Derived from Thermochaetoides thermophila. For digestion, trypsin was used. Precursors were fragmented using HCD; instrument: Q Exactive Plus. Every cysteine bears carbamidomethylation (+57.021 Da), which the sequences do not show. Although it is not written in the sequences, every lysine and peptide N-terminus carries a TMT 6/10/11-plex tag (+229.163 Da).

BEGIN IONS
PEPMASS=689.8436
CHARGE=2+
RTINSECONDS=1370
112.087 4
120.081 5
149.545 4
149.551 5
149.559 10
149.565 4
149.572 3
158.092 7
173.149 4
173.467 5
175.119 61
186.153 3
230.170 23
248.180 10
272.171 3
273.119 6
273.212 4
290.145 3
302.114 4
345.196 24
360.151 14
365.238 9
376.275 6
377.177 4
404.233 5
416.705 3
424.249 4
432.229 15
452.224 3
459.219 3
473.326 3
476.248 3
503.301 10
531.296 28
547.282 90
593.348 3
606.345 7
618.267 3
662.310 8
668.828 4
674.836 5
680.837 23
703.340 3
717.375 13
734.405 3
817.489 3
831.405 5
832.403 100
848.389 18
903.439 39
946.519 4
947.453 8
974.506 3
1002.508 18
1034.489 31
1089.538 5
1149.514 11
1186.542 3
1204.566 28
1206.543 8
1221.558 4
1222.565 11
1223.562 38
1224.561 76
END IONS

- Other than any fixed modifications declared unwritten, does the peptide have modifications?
  No.

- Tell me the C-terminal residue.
  Arginine, symbol R.

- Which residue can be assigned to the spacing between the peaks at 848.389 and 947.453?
  Peak-to-peak difference 99.064; matches valine (V), residue mass 99.068.

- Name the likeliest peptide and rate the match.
  DSVWDAVSDR
Assignment confidence: secure

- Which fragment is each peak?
  832.403 → b(5)
547.282 → y(5)
175.119 → y(1)
903.439 → b(6)
1034.489 → y(9)
531.296 → b(3)
1204.566 → b(9)
345.196 → b(1)
680.837 → precursor-H2O^2
230.170 → cleaved tag
848.389 → y(7)
1002.508 → b(7)
432.229 → b(2)
360.151 → y(3)-NH3
717.375 → b(4)
503.301 → a(3)
947.453 → y(8)
662.310 → y(6)
158.092 → y(1)-NH3
273.119 → y(2)-NH3
404.233 → a(2)
1089.538 → b(8)
112.087 → imm. R-NH3
377.177 → y(3)
302.114 → internal-WD
974.506 → a(7)
290.145 → y(2)
476.248 → y(4)
459.219 → y(4)-NH3

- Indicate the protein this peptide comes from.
  alpha-glucosidase (CTHT_0031850, G0S4V9, Chaetomium thermophilum), residues 755 to 764.

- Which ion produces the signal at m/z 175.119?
  You are looking at y(1) at m/z 175.119, which corresponds to the last residue (R), charge 1+.

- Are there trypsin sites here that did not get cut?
  No missed sites.

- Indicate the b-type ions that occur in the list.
  b1, b2, b3, b4, b5, b6, b7, b8 and b9.